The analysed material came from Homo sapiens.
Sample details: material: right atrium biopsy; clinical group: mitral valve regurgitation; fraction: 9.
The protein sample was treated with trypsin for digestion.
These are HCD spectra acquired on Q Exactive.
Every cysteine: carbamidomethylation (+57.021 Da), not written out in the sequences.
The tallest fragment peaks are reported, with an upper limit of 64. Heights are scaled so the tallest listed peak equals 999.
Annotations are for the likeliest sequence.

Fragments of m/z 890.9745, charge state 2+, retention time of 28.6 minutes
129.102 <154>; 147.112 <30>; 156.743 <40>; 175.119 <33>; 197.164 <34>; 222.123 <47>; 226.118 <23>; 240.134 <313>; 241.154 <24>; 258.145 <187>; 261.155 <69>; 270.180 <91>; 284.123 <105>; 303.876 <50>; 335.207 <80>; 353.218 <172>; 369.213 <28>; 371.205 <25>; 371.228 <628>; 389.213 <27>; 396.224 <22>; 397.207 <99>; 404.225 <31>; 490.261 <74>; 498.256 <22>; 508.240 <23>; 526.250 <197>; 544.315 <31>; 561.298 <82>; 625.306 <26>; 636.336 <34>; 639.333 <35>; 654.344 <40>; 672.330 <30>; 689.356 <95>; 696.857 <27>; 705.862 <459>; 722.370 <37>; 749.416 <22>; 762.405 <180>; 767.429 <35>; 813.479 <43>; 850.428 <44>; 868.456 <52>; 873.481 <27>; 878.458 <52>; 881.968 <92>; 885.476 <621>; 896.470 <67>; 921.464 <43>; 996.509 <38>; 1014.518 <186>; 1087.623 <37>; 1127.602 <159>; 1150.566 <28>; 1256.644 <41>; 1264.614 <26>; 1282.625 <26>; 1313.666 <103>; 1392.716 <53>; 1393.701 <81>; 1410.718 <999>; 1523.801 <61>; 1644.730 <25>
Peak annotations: y1-H2O at 129.102, y1 at 147.112, b2-H2O at 240.134, b2 at 258.145, y2 at 261.155, PGE internal at 284.123, b3-H2O at 353.218, y3-H2O at 371.205, b3 at 371.228, y3 at 389.213, PVQA internal at 396.224, LPGE internal at 397.207, y4 at 490.261, PGELE internal at 526.250, y5 at 561.298, b6-H2O at 636.336, b6 at 654.344, y6-NH3 at 672.330, y6 at 689.356, y13-H2O 2+ at 696.857, y13 2+ at 705.862, b7-H2O at 749.416, y14 2+ at 762.405, b7 at 767.429, y8-NH3 at 868.456, b8-H2O at 878.458, precursor-H2O 2+ at 881.968, y8 at 885.476, b8 at 896.470, y9-H2O at 996.509, y9 at 1014.518, y10 at 1127.602, y11 at 1256.644, y12 at 1313.666, y13-NH3 at 1393.701, y13 at 1410.718, y14 at 1523.801
Match: EKLPGELEPVQATQNK (confidence 0.99)
Mods: none | Chemical formula: C77H129N21O27 | Calculated monoisotopic mass: 1779.9367 Da | Precursor error: -1.3 ppm | Bonds covered: 13 of 15 | Order not shown by the fragments: E1-K2, P9-V10